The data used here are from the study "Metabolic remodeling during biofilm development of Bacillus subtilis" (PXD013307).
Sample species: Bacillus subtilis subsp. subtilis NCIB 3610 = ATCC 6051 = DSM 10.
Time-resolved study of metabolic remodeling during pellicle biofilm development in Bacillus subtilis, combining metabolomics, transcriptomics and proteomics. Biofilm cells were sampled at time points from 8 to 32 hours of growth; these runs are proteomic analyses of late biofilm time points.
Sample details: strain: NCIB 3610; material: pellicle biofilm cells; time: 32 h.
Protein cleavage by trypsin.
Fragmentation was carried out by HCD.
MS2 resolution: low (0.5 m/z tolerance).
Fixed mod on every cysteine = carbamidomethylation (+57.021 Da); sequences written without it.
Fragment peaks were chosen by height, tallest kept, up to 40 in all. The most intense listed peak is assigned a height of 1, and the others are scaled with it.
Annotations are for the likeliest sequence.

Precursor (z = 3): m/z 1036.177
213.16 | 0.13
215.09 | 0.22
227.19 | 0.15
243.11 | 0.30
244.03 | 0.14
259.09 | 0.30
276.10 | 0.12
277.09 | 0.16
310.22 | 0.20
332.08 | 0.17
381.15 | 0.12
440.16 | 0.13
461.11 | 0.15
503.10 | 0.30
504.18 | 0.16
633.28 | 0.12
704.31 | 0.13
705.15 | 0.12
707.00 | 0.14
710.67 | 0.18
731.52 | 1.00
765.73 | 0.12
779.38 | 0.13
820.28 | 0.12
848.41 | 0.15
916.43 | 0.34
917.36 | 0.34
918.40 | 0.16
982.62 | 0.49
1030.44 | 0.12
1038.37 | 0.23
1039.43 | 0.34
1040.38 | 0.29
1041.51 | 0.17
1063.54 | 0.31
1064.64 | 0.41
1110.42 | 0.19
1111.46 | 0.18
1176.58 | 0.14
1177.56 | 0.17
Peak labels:
332.08: y3
461.11: y4
633.28: y6
916.43: y8
1063.54: y9
1176.58: y10
243.11: b2
215.09: a2
1030.44: prec-H2O+++
Match: IEESDMYLYPDLNTFVIFPWTAEKGK, 0.90
PTMs: none; Molecular formula: C146H212N30O43S; Matched intensity: 21%; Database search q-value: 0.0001; Protein: Glutamine synthetase (glnA, P12425); Location: 63-88; Species: Bacillus subtilis; Neutral mass: 3105.509 Da; Order taken from the database: I1-E2, E3-V16, P19-W20, T21-A22, K24-K26